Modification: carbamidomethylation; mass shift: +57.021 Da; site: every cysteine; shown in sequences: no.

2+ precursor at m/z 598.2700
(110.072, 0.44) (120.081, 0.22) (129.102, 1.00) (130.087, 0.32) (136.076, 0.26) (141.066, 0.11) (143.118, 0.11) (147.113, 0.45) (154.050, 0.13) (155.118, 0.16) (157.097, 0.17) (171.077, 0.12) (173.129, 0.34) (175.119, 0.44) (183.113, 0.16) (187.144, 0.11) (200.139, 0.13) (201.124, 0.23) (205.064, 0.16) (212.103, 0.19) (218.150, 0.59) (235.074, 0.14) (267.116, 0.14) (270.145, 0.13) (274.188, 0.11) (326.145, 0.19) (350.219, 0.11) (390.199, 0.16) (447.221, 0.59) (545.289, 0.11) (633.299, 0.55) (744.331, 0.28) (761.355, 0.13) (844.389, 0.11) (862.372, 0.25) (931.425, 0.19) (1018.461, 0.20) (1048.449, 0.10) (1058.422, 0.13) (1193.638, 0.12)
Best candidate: LSSM(ox)QWGGDAK
Est. probability: 90%
Alternative assignments: n/a
Modified residues: oxidation on M4
Chemical formula: C50H78N14O18S
Error: -7.1 ppm
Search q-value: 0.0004
Source protein: Protein lava lamp-like (LOC118263635, A0A9R0CWJ0)
Position in protein: 2072-2082
Organism: Spodoptera frugiperda
Precursor neutral mass: 1194.525 Da
Order not shown by the fragments: L1-S2, S3-M4, G8-D9
Peak annotations: 129.10 is y1-H2O, 130.09 is y1-NH3, 147.11 is y1, 173.13 is a2, 183.11 is b2-H2O, 200.14 is y2-H2O, 201.12 is b2, 218.15 is y2, 235.07 is int. SM(ox), 270.15 is b3-H2O, 390.20 is y4, 447.22 is y5, 633.30 is y6, 744.33 is y7-NH3, 761.36 is y7, 931.43 is y9-CH4SO, 1018.46 is y10-CH4SO

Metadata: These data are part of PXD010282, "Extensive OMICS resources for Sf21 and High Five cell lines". The study's record names Spodoptera frugiperda and Trichoplusia ni. Recorded for this sample: strain: Sf21; material: cells; extract: tryptic peptides, high pH reversed-phase prefractionated; method: MaxQuant Andromeda peak list, HCD FTMS. Digested with trypsin. Peaks come from MaxQuant's processed lists, in which most multiply charged fragments are given as 1+.